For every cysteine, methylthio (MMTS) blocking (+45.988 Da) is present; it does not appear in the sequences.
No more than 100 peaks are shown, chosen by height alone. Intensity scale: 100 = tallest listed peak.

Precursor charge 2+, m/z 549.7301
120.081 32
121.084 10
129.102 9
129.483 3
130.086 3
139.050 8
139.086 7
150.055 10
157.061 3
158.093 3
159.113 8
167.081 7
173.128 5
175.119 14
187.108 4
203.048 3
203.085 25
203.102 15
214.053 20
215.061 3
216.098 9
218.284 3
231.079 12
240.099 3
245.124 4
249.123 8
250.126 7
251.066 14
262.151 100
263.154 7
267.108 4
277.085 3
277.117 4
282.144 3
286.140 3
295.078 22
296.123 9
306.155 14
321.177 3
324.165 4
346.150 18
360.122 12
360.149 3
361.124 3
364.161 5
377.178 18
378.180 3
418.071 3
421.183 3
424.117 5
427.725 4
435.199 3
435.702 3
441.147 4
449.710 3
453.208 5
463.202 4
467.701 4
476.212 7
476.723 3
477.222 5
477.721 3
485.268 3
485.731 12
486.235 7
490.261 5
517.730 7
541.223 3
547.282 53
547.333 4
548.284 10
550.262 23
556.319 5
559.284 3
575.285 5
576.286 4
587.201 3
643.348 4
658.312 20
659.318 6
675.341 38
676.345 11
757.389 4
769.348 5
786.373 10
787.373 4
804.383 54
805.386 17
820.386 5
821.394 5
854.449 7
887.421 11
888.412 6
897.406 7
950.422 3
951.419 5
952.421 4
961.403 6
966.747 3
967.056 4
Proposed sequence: M[Oxidation]M[Oxidation]EQGLDSR
Match probability: 0.99
Precursor error: -2.3 ppm
Intensity explained: 52%
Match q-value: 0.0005
Observed mass: 1097.446 Da
Order taken from the database: none
Peak identities:
- y1-NH3, 158.093
- y1, 175.119
- b2-CH4SO, 231.079
- y2-NH3, 245.124
- y2, 262.151
- y2 isotope, 263.154
- int M[Oxidation]E, 277.085
- int GLD, 286.140
- b2, 295.078
- b3-CH4SO, 360.122
- y3-NH3, 360.149
- b3-CH4SO isotope, 361.124
- y3, 377.178
- y3 isotope, 378.180
- b3, 424.117
- y8-NH3 2+, 467.701
- y8 2+, 476.212
- y4, 490.261
- p-CH4SO 2+, 517.730
- p-NH3 2+, 541.223
- y5, 547.282
- y5 isotope, 548.284
- y6-NH3, 658.312
- y6-NH3 isotope, 659.318
- y6, 675.341
- y6 isotope, 676.345
- y7-H2O, 786.373
- y7-H2O isotope, 787.373
- y7, 804.383
- y7 isotope, 805.386
- y8-CH4SO, 887.421
- y8, 951.419
- y8 isotope, 952.421

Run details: The biological material was derived from Marchantia polymorpha. The protease used was trypsin. For these measurements the instrument was Orbitrap Exploris 480 and fragmentation was done by HCD.